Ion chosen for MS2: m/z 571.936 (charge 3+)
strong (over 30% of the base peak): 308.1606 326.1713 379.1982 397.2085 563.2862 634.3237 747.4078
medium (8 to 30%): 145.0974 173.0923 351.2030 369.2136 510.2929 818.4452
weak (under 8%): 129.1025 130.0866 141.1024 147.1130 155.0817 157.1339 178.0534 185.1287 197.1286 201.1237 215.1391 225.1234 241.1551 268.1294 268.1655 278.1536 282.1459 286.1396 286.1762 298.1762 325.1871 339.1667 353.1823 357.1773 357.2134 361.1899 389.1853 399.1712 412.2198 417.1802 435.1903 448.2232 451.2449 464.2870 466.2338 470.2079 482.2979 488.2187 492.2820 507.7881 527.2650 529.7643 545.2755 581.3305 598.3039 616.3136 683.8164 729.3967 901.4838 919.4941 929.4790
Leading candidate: DLPLGQPHYDSPSC(+57.02)K 0.60
Observed mass: 1712.786 Da
Ion assignments: 326.1713 b3, 308.1606 b3-H2O, 147.1130 y1, 298.1762 a3, 129.1025 y1-H2O, 201.1237 a2, 130.0866 y1-NH3

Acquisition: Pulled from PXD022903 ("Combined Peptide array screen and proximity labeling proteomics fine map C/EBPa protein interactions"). Source organism: Homo sapiens. Proteins were digested with trypsin. Peptide fragmentation: HCD.